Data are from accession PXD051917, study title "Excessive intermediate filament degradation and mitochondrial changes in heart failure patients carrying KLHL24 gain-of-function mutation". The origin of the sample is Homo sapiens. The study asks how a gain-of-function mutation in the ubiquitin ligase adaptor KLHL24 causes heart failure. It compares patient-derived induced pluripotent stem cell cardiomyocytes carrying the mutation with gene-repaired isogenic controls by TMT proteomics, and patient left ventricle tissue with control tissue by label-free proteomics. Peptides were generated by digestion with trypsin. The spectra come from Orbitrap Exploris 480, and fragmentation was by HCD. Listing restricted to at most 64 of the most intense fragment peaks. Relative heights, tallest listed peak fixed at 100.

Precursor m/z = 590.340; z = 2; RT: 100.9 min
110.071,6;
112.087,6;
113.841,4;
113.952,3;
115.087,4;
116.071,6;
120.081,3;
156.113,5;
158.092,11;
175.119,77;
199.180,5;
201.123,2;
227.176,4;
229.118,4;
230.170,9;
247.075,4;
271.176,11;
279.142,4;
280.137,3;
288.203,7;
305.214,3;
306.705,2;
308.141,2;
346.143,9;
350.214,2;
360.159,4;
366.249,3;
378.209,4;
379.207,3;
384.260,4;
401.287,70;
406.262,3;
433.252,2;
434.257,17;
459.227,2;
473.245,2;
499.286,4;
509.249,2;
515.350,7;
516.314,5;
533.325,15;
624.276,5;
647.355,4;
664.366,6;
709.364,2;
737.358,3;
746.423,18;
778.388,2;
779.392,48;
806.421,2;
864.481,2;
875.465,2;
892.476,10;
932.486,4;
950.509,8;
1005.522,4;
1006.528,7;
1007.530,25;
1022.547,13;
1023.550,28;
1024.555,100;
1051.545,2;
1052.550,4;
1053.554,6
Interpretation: [TMTpro]-EVMDLLR [confident, 99%]
Elemental formula: C45[13C]7H91N11[15N]2O15S
Calculated monoisotopic mass: 1178.6654 Da
Explained intensity: 55%
Backbone bonds with an ion: 6 of 6
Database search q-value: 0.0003
Taxon: Homo sapiens
Interpreted peaks: {"112.087": "imm(R-NH3)", "158.092": "y(1)-NH3", "175.119": "y(1)", "199.180": "int. LL-CO", "201.123": "int. DL-CO", "227.176": "int. LL", "229.118": "int. DL", "247.075": "int. MD", "271.176": "y(2)-NH3", "288.203": "y(2)", "305.214": "whole tag", "346.143": "int. VMD", "360.159": "int. MDL", "384.260": "y(3)-NH3", "401.287": "y(3)", "406.262": "a(1)", "434.257": "b(1)", "459.227": "int. VMDL", "473.245": "int. MDLL", "499.286": "y(4)-NH3", "516.314": "y(4)", "533.325": "b(2)", "647.355": "y(5)", "664.366": "b(3)", "746.423": "y(6)", "779.392": "b(4)", "864.481": "a(5)", "892.476": "b(5)"}